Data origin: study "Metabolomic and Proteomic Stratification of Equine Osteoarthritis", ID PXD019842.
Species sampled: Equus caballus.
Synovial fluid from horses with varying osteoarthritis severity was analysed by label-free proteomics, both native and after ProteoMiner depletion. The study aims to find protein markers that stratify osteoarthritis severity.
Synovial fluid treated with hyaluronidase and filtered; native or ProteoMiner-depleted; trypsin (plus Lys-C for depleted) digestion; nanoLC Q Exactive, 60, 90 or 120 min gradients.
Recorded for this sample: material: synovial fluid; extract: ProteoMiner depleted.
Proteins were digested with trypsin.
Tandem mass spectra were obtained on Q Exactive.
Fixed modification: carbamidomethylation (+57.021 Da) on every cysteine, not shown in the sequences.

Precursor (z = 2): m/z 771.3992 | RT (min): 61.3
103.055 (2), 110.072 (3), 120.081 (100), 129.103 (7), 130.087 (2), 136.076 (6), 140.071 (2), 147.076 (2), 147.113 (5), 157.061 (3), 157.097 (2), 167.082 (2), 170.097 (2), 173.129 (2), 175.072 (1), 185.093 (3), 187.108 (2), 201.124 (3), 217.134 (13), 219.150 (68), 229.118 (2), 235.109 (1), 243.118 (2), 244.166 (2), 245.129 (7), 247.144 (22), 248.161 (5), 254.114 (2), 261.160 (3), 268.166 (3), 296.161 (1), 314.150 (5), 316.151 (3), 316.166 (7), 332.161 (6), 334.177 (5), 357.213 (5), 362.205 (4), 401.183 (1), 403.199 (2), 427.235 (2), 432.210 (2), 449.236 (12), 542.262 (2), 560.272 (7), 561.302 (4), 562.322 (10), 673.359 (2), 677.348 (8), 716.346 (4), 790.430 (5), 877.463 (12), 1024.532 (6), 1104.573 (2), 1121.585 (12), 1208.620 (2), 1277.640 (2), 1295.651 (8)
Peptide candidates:
* FVSSPFSLDLSNTK (99%)
Modified residues: none
Molecular formula: C70H108N16O23
Theoretical neutral mass: 1540.7773 Da
Explained intensity: 90%
Backbone bonds with an ion: 12 of 13
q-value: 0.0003
Protein: C4a anaphylatoxin (LOC100059239, A0A9L0R7H5)
Species: Equus caballus
Stretches of unproven order: F1-V2
Interpreted peaks: 147.11 y1 | 248.16 y2 | 362.21 y3 | 449.24 y4 | 562.32 y5 | 677.35 y6 | 790.43 y7 | 877.46 y8 | 1024.53 y9 | 1121.59 y10 | 561.30 y10^2 | 1208.62 y11 | 1295.65 y12 | 247.14 b2 | 334.18 b3 | 129.10 y1-H2O | 130.09 y1-NH3 | 432.21 y4-NH3 | 1277.64 y12-H2O | 316.17 b3-H2O | 403.20 b4-H2O | 219.15 a2 | 147.08 internal-SS-CO | 157.06 internal-SS-H2O | 157.10 internal-SP-CO | 167.08 internal-SP-H2O | 173.13 internal-SL-CO | 175.07 internal-SS | 185.09 internal-SP | 187.11 internal-VS | 201.12 internal-SL | 217.13 internal-PF-CO | 229.12 internal-LD | 235.11 internal-FS | 245.13 internal-PF | 314.15 internal-SPF-H2O | 316.15 internal-SLD | 332.16 internal-SPF | 560.27 internal-PFSLD | 673.36 internal-PFSLDL | 120.08 imm F